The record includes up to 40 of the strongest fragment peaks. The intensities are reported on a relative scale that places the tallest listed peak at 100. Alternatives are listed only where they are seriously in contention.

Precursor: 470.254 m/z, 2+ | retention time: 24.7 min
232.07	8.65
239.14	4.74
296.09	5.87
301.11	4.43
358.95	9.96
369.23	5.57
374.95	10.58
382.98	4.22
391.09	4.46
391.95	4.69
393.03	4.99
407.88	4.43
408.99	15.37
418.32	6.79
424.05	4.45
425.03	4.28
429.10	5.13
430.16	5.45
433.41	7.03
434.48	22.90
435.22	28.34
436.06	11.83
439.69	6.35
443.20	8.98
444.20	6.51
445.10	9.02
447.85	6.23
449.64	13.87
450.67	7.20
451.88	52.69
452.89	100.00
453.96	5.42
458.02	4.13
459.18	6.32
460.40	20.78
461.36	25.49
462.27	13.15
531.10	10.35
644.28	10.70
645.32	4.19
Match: [+57.0215]-THIALDGR [0.65] / TH[+57.0215]IALDGR [0.10] / anything else [0.25]
Too few site-determining ions to place the modification firmly.
Observed mass: 938.493 Da
Peak annotations under the best match:
232.07	8.65 <y2>
239.14	4.74 <none>
296.09	5.87 <b2>
301.11	4.43 <none>
358.95	9.96 <none>
369.23	5.57 <none>
374.95	10.58 <none>
382.98	4.22 <none>
391.09	4.46 <none>
391.95	4.69 <none>
393.03	4.99 <none>
407.88	4.43 <none>
408.99	15.37 <b3>
418.32	6.79 <none>
424.05	4.45 <none>
425.03	4.28 <none>
429.10	5.13 <none>
430.16	5.45 <none>
433.41	7.03 <none>
434.48	22.90 <none>
435.22	28.34 <none>
436.06	11.83 <none>
439.69	6.35 <none>
443.20	8.98 <y4-NH3>
444.20	6.51 <none>
445.10	9.02 <none>
447.85	6.23 <none>
449.64	13.87 <none>
450.67	7.20 <none>
451.88	52.69 <none>
452.89	100.00 <none>
453.96	5.42 <none>
458.02	4.13 <none>
459.18	6.32 <none>
460.40	20.78 <none>
461.36	25.49 <parent-H2O++>
462.27	13.15 <none>
531.10	10.35 <y5>
644.28	10.70 <y6>
645.32	4.19 <y6 13C>

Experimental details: Peptides were produced with trypsin as the protease. Fragmented by CID. Fragments were measured at unit resolution, so match them within 0.5 m/z.